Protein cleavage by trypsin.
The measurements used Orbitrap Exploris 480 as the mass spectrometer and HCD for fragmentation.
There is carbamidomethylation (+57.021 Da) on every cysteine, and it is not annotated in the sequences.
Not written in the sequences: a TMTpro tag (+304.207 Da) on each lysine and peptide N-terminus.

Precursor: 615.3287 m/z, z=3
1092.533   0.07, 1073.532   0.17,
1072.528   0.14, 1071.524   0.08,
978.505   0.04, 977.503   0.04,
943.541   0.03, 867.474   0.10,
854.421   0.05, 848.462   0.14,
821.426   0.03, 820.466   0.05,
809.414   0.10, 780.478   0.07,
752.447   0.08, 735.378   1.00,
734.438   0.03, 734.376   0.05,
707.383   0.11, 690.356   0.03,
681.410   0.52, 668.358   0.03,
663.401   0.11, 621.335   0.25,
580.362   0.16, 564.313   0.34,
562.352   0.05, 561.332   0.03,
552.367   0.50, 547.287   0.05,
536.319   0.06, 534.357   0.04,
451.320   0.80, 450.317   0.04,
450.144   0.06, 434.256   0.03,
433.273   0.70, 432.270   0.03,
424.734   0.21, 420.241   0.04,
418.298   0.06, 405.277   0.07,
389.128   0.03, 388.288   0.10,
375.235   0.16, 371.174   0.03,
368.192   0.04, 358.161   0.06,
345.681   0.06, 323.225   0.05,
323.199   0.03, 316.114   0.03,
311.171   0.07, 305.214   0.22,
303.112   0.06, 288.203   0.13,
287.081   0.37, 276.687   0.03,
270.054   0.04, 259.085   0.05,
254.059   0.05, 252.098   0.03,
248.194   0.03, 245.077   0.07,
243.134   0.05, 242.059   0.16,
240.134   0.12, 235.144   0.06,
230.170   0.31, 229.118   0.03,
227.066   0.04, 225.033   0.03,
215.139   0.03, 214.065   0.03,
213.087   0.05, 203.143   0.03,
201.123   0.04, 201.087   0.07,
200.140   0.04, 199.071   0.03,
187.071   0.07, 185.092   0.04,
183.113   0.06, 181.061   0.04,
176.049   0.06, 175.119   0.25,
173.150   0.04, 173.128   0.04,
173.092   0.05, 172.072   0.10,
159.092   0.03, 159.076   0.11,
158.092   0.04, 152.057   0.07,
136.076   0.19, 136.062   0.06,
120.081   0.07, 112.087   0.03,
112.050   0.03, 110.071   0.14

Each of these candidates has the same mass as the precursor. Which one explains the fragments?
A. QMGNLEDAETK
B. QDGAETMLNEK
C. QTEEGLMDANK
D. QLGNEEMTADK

Option: A; peptide: QMGNLEDAETK. b and y ions with a match: 13 for A, 3 for B, 2 for C and 2 for D.

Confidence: 0.99
Peak labels: 735.378 b4+; 451.320 y1+; 433.273 b1+; 681.410 y3+; 552.367 y2+; 564.313 b2+; 621.335 b3+; 305.214 cleaved tag; 848.462 b5+; 707.383 a4+; 663.401 y3-H2O+; 159.076 DA-CO internal; 867.474 y5+; 172.072 GN internal; 752.447 y4+; 201.087 AE internal; 405.277 a1+; 187.071 DA internal; 245.077 ED internal; 1092.533 b7+; 358.161 LED internal; 536.319 a2+; 303.112 MGN internal; 243.134 LE internal; 820.466 a5+; 173.092 AE-CO internal; 547.287 b2-NH3+; 227.066 ED-H2O internal; 978.505 y6-H2O+; 977.503 b6+; 534.357 y2-H2O+; 316.114 EDA internal; 215.139 LE-CO internal; 734.438 y4-H2O+; 276.687 y2++